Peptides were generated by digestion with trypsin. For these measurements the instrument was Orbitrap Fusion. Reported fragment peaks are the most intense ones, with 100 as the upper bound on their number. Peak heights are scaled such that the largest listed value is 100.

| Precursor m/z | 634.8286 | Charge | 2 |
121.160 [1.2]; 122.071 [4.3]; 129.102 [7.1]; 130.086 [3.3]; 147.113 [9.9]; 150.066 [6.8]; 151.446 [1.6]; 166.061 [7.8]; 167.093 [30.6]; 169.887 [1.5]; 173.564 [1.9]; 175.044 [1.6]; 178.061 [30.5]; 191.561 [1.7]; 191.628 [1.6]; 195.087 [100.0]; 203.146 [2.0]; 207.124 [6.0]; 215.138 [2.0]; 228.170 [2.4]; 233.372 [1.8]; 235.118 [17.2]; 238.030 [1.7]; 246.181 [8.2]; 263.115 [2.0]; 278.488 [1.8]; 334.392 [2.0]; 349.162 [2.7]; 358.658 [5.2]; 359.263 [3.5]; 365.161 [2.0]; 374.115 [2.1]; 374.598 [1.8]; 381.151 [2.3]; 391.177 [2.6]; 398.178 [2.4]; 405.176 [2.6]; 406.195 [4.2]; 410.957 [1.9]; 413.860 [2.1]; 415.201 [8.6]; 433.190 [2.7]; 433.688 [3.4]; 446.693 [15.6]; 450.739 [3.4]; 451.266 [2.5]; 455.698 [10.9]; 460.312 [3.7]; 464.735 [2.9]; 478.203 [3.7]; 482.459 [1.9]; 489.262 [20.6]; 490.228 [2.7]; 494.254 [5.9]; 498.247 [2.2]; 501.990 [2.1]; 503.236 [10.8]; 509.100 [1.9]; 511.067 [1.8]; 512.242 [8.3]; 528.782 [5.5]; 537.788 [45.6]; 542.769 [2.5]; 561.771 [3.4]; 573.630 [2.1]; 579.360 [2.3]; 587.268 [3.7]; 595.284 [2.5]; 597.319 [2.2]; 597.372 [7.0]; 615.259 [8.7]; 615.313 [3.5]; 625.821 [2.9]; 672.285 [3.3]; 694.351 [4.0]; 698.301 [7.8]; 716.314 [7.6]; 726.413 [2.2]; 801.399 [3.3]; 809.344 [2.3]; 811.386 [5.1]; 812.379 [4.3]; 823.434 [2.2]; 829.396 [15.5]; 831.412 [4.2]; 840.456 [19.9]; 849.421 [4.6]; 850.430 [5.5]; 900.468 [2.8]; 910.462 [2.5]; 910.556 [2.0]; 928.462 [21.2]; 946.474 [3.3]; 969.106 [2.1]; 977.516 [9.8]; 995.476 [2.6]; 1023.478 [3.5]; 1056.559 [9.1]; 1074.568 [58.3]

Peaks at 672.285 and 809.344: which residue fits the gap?
Gap of 137.059 observed, consistent with residue mass 137.059 for histidine (H).

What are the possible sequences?
GHPHNEHTLVK (0.99)

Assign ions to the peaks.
{"129.102": "y(1)-H2O", "130.086": "y(1)-NH3", "147.113": "y(1)", "167.093": "a(2)", "195.087": "b(2)", "207.124": "int HP-CO", "215.138": "int TL", "228.170": "y(2)-H2O", "235.118": "int HP", "246.181": "y(2)", "349.162": "int PHN", "359.263": "y(3)", "381.151": "int HNE", "405.176": "b(7)^2", "446.693": "b(8)-H2O^2", "451.266": "int HTLV", "455.698": "b(8)^2", "460.312": "y(4)", "478.203": "int PHNE", "489.262": "y(8)^2", "503.236": "b(9)-H2O^2", "512.242": "b(9)^2", "528.782": "y(9)-H2O^2", "537.788": "y(9)^2", "561.771": "b(10)^2", "579.360": "y(5)-H2O", "597.372": "y(5)", "615.259": "int PHNEH", "625.821": "prec-H2O^2", "672.285": "b(6)", "716.314": "int PHNEHT", "726.413": "y(6)", "809.344": "b(7)", "823.434": "y(7)-NH3", "840.456": "y(7)", "977.516": "y(8)", "995.476": "a(9)", "1023.478": "b(9)", "1056.559": "y(9)-H2O", "1074.568": "y(9)"}

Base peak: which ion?
m/z 195.087 is identified as b(2), representing the first 2 residues (GH), charge 1+.